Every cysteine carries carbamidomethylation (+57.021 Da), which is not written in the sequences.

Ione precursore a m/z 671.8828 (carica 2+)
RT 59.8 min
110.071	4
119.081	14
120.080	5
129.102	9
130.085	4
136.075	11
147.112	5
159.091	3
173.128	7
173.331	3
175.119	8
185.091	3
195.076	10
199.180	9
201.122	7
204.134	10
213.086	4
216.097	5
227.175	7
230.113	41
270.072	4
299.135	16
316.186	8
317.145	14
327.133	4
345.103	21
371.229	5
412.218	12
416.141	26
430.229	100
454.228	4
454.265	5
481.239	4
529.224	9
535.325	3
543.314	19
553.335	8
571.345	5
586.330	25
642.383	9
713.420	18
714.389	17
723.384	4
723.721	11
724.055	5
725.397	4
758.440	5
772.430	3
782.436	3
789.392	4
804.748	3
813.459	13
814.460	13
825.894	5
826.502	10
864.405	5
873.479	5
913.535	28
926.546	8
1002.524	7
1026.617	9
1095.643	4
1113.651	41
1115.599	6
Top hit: TQSLSLAVIPEGK
Chance of being right: 0.99
Mods: none; Theoretical neutral mass: 1341.7504 Da; Precursor mass error: +0.5 ppm; Bond coverage: 10 of 12; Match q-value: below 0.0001; Species: Homo sapiens; Order not shown by the fragments: T1-Q2, P10-E11
Fragment matches:
y1-H2O	129.10
y1-NH3	130.09
y1	147.11
SL-CO internal	173.13
SL internal	201.12
y2	204.13
b2-NH3	213.09
QS internal	216.10
b2	230.11
b3-H2O	299.14
b3	317.15
SLAV internal	371.23
b4-H2O	412.22
b4	430.23
y5	543.31
y6	642.38
y7	713.42
b8-H2O	782.44
y8	826.50
b9	913.54
y10	1026.62
y11-H2O	1095.64
y11	1113.65

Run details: Source species: Homo sapiens. The study asks how the lysosomal protein TMEM55B coordinates cellular responses to oxidative stress. GFP-tagged TMEM55B (wild type or the PPXY-motif mutant P66A) was immunoprecipitated from U2OS cells treated with or without sodium arsenite, and the interactors and ubiquitination sites of TMEM55B were identified by mass spectrometry. Sample details: strain: U2OS; material: cells; genotype: overexpression of TMEM55B-GFP; extract: GFP immunoprecipitation, gel bands. Protease used: trypsin. Precursors were fragmented using HCD; instrument: Orbitrap Fusion Lumos.